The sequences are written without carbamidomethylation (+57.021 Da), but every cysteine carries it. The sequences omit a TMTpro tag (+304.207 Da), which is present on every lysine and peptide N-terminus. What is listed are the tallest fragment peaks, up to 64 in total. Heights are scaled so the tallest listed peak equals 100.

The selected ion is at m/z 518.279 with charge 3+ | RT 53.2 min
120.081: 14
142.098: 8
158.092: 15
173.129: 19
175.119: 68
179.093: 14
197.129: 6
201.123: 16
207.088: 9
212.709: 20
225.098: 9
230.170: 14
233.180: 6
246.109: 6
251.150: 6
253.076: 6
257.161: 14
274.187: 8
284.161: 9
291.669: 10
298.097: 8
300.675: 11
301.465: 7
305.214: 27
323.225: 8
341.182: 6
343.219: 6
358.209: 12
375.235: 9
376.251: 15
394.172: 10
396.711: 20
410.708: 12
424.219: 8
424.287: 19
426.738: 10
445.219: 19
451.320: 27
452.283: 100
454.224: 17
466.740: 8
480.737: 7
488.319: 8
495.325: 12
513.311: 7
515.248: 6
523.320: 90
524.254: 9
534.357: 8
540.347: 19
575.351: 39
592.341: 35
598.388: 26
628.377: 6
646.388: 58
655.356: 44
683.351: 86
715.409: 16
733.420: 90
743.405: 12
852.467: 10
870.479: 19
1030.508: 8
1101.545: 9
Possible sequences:
  FACHSASLTVR (confident)
Formula: C61[13C]7H110N18[15N]2O19S; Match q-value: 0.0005; Taxon: Mus musculus
Peak assignments:
175.119: y1
274.187: y2
375.235: y3
488.319: y4
575.351: y5
646.388: y6
733.420: y7
870.479: y8
1030.508: y9
1101.545: y10
452.283: b1
523.320: b2
683.351: b3
410.708: b4(2+)
454.224: b5(2+)
158.092: y1-NH3
257.161: y2-NH3
358.209: y3-NH3
628.377: y6-H2O
715.409: y7-H2O
852.467: y8-H2O
426.738: y8-H2O(2+)
445.219: b5-H2O(2+)
480.737: b6-H2O(2+)
524.254: b7-H2O(2+)
424.287: a1
495.325: a2
655.356: a3
173.129: int SL-CO
201.123: int SL
207.088: int HS-H2O
225.098: int HS
246.109: int SAS
298.097: int CH
120.081: imm(F)
305.214: tag ion

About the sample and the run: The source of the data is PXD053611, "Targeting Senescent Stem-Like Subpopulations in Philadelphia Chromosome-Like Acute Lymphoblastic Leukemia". Sample species: Mus musculus. Sample conditions: run type: fraction series; material: leukemia cells from xenograft; health: CRLF2-rearranged Ph-like B-cell acute lymphoblastic leukemia; treatment: ruxolitinib in vivo; extract: TiO2 phosphopeptide enrichment; mixed channels: ruxolitinib 0, 3, 7, 28, 56 days in two xenograft models; fraction: 15. Proteins were digested with trypsin. The measurements used Q Exactive HF as the mass spectrometer and HCD for fragmentation.